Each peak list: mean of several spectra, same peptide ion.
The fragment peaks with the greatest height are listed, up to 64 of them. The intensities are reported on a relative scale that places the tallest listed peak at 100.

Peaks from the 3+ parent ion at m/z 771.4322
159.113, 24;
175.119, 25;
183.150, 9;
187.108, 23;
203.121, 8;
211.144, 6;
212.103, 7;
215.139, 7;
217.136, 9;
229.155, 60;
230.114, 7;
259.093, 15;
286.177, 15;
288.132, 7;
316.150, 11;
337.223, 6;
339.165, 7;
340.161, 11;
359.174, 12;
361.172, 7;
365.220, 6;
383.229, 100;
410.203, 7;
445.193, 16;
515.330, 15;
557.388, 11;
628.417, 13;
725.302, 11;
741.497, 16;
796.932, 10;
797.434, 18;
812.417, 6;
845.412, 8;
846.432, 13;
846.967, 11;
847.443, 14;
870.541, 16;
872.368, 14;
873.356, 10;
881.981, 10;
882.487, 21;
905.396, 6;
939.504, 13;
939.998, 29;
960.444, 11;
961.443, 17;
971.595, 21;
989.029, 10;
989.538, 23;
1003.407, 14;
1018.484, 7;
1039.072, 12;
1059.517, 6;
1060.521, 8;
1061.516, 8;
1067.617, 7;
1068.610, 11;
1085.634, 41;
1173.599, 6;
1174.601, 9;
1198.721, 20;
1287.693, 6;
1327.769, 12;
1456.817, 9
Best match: E(+14.02)LREKSVEELNTELLNLLR
Match confidence: 25%
Other candidates: ELRE(+14.02)KSVEELNTELLNLLR (prob. 25%); ELREK(+14.02)SVEELNTELLNLLR (prob. 15%); ELREKSVE(+14.02)ELNTELLNLLR (prob. 10%)
These differ only in where the modification sits.
Fragment ions, taking the likeliest candidate:
  175.119 y1
  229.155 a2
  316.150 internal SVE
  445.193 internal SVEE
  515.330 y4
  628.417 y5
  741.497 y6
  870.541 y7
  971.595 y8
  1067.617 y9-H2O
  1068.610 y9-NH3
  1085.634 y9
  1198.721 y10
  1327.769 y11
  1456.817 y12

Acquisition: Organism: Escherichia coli. The fragmentation method was HCD.